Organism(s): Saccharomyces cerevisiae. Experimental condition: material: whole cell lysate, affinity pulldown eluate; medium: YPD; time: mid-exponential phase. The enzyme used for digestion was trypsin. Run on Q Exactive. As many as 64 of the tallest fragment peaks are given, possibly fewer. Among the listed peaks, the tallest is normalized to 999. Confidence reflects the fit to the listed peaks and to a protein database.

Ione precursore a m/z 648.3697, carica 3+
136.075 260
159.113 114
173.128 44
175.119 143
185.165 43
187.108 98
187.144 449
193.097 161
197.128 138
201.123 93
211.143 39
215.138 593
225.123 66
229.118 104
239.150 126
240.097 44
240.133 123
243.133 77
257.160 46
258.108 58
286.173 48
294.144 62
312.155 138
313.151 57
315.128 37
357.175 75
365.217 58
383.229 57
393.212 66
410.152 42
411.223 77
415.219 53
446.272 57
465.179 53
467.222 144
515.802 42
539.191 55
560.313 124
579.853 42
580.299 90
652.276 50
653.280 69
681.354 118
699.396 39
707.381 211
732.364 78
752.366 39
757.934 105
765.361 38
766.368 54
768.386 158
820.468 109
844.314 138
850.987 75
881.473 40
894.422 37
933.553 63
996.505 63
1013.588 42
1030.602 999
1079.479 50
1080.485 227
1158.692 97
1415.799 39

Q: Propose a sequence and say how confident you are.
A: EISVVEQKPLLFNGTIR (confident)

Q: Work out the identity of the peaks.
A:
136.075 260 [?]
159.113 114 [internal-SV-CO]
173.128 44 [internal-IS-CO]
175.119 143 [y1+]
185.165 43 [?]
187.108 98 [internal-SV]
187.144 449 [?]
193.097 161 [?]
197.128 138 [?]
201.123 93 [internal-IS]
211.143 39 [internal-PL]
215.138 593 [a2+]
225.123 66 [b2-H2O+]
229.118 104 [internal-VE]
239.150 126 [?]
240.097 44 [internal-EQ-H2O]
240.133 123 [?]
243.133 77 [b2+]
257.160 46 [internal-QK]
258.108 58 [internal-EQ]
286.173 48 [internal-SVV]
294.144 62 [?]
312.155 138 [b3-H2O+]
313.151 57 [?]
315.128 37 [?]
357.175 75 [internal-VEQ]
365.217 58 [?]
383.229 57 [?]
393.212 66 [?]
410.152 42 [?]
411.223 77 [b4-H2O+]
415.219 53 [internal-SVVE]
446.272 57 [y4+]
465.179 53 [?]
467.222 144 [?]
515.802 42 [y9++]
539.191 55 [?]
560.313 124 [y5+]
579.853 42 [y10++]
580.299 90 [?]
652.276 50 [?]
653.280 69 [?]
681.354 118 [?]
699.396 39 [y12-H2O++]
707.381 211 [y6+]
732.364 78 [?]
752.366 39 [?]
757.934 105 [y13++]
765.361 38 [?]
766.368 54 [?]
768.386 158 [b7-NH3+]
820.468 109 [y7+]
844.314 138 [?]
850.987 75 [y15++]
881.473 40 [?]
894.422 37 [?]
933.553 63 [y8+]
996.505 63 [?]
1013.588 42 [y9-NH3+]
1030.602 999 [y9+]
1079.479 50 [?]
1080.485 227 [?]
1158.692 97 [y10+]
1415.799 39 [y12+]

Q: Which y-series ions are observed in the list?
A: y1, y4, y5, y6, y7, y8, y9, y10, y12, y13 and y15.